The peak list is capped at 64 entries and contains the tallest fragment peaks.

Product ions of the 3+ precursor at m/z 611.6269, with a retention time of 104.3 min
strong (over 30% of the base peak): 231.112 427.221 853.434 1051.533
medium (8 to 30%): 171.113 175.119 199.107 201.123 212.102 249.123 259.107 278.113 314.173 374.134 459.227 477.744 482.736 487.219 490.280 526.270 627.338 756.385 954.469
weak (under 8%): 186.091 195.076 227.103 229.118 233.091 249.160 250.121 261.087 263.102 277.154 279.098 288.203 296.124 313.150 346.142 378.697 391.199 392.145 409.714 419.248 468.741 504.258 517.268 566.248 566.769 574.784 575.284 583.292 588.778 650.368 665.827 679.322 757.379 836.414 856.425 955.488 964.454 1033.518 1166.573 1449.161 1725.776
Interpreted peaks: 171.113 = internal PT-CO, 175.119 = y1, 199.107 = internal PT, 201.123 = internal DL-CO, 212.102 = internal NP, 227.103 = internal PE, 229.118 = internal DL, 249.123 = a2, 249.160 = internal LY-CO, 259.107 = b2-H2O, 263.102 = internal FD, 277.154 = internal LY, 278.113 = internal YN, 288.203 = y2, 313.150 = internal NPT, 314.173 = y5 2+, 374.134 = b3-H2O, 378.697 = y6 2+, 391.199 = internal LYN, 392.145 = b3, 427.221 = y7 2+, 468.741 = y8-H2O 2+, 477.744 = y8 2+, 487.219 = b4-H2O, 490.280 = y4, 517.268 = y9-H2O 2+, 526.270 = y9 2+, 574.784 = y10-NH3 2+, 583.292 = y10 2+, 627.338 = y5, 679.322 = internal PEHAML, 756.385 = y6, 836.414 = y7-NH3, 853.434 = y7, 1033.518 = y9-H2O, 1051.533 = y9
Likeliest peptide: EFDLYNPTPEHAMLR
Match confidence: 99%
Calculated monoisotopic mass: 1831.8563 Da
Error: +1.4 ppm
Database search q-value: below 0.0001
Residues whose order the peaks leave open: E1-D3, L4-Y5, A12-M13

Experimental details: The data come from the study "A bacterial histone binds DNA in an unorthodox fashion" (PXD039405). Recorded for this sample: organism: Bdellovibrio bacteriovorus; material: cells; extract: whole cell extract; method: Q Exactive, HCD, 120 min gradient. Protein cleavage by trypsin. Frag. method: HCD.